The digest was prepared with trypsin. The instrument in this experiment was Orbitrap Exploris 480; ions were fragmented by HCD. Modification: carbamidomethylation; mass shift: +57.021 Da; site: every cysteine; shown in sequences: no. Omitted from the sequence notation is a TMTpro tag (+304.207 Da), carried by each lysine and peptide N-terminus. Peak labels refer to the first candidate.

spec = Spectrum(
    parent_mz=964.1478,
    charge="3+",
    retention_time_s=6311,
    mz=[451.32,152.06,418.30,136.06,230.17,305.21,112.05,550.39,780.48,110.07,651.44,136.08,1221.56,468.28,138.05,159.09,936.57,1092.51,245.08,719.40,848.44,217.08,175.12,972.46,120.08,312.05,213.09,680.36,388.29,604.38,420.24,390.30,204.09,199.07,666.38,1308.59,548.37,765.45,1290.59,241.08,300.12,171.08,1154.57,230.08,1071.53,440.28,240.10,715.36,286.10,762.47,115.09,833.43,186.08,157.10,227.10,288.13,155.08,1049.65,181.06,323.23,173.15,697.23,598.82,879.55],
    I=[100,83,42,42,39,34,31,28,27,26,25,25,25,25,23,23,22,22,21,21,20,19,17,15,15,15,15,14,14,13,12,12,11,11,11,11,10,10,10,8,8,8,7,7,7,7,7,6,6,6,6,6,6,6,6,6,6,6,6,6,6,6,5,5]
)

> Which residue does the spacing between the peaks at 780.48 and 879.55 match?
The residue mass of valine (V) is 99.07, which matches the gap of 99.07.

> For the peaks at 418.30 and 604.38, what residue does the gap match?
The gap comes to 186.08. The residue that fits is tryptophan (W), residue mass 186.08.

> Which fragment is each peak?
159.09 is immonium W, 305.21 is cleaved tag, 390.30 is a1, 418.30 is b1, 451.32 is y1, 550.39 is y2, 604.38 is b2, 651.44 is y3, 719.40 is b3, 762.47 is y4-H2O, 780.48 is y4, 848.44 is b4, 879.55 is y5, 936.57 is y6, 1049.65 is y7, 1092.51 is b6, 1221.56 is b7, 1290.59 is b8-H2O, 1308.59 is b8

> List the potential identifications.
IWDEDEESTDTSEIGVETVK
Probability correct: 0.99
Runners-up: -

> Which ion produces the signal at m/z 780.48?
The identity of the m/z 780.48 peak is y4: the last 4 residues (ETVK), charge 1+.

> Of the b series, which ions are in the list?
b1, b2, b3, b4, b6, b7 and b8.

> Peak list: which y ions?
y1, y2, y3, y4, y5, y6 and y7.